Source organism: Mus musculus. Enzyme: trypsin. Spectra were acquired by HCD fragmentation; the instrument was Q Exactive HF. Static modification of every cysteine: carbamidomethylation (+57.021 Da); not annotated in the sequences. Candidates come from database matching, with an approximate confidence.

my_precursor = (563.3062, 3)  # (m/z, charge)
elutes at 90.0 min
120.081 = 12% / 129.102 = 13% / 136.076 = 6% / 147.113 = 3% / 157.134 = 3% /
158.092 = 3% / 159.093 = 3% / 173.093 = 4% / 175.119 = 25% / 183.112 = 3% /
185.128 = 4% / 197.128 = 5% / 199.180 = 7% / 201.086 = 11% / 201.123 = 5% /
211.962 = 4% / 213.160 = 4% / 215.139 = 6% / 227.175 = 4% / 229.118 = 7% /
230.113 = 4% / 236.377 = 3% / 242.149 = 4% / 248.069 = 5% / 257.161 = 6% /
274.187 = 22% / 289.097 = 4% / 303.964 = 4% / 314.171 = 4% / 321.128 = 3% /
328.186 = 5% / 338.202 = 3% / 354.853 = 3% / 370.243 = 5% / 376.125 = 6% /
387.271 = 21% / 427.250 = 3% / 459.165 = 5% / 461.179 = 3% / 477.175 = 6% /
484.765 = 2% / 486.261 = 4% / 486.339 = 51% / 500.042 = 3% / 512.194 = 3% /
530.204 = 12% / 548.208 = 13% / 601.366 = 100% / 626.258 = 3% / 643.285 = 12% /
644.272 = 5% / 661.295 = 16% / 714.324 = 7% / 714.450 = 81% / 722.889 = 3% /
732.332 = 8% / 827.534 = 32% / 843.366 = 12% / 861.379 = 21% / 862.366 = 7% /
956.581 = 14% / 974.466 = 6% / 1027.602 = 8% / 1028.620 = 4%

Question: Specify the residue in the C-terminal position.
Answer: It is arginine (R).

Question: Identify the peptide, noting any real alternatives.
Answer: SCQTALAEILDVLVR
Conf.: near certain

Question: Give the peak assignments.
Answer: y5 (601.37) | y6 (714.45) | y4 (486.34) | y7 (827.53) | y1 (175.12) | y2 (274.19) | b8 (861.38) | y3 (387.27) | b6 (661.30) | y8 (956.58) | b5 (548.21) | b5-18 (530.20) | b6-18 (643.29) | b8-18 (843.37) | internal-AE (201.09) | b7 (732.33) | internal-IL-28 (199.18) | internal-LD (229.12) | b7-18 (714.32) | y2-17 (257.16) | b3 (376.13) | b4 (477.18) | b9 (974.47) | b4-18 (459.17) | b6-17 (644.27) | b2 (248.07) | internal-LD-28 (201.12) | y3-17 (370.24) | internal-LDV (328.19) | internal-VL (213.16) | internal-IL (227.18) | internal-LAE (314.17) | internal-TA (173.09) | internal-AL (185.13) | internal-QT (230.11) | internal-CQ (289.10) | internal-CQTA (461.18) | y1-17 (158.09) | internal-AL-28 (157.13)

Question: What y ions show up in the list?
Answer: y1, y2, y3, y4, y5, y6, y7 and y8.